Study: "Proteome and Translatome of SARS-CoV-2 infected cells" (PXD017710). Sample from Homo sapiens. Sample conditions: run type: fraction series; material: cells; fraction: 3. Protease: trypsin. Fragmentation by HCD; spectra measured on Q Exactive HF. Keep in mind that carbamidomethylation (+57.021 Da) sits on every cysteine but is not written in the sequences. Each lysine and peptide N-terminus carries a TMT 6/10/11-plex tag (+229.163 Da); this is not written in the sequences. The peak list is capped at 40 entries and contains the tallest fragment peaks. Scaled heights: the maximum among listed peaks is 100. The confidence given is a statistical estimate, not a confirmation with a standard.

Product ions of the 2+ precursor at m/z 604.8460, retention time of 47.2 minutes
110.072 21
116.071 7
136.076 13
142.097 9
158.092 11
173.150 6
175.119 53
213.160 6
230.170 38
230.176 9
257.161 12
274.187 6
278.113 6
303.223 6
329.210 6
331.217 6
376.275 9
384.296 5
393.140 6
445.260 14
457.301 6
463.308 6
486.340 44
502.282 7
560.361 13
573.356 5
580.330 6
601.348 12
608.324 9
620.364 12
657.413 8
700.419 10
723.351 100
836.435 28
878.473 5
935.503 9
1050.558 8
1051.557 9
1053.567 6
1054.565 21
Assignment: TNYDIVVR
Assignment confidence: 0.99
Lower-ranked matches: nothing close
Explained intensity: 66% | Cleavages seen: 7 of 7 | From protein: Pumilio homolog 3 (PUM3, Q15397) | Position in protein: 130-137 | Organism: Homo sapiens
Fragment annotation: 175.119 [y1+]; 274.187 [y2+]; 486.340 [y4+]; 878.473 [y7+]; 331.217 [b1+]; 445.260 [b2+]; 608.324 [b3+]; 723.351 [b4+]; 836.435 [b5+]; 935.503 [b6+]; 158.092 [y1-NH3+]; 257.161 [y2-NH3+]; 303.223 [a1+]; 580.330 [a3+]; 213.160 [internal IV]; 278.113 [internal NY]; 393.140 [internal NYD]; 136.076 [Y immonium]; 230.170 [tag ion]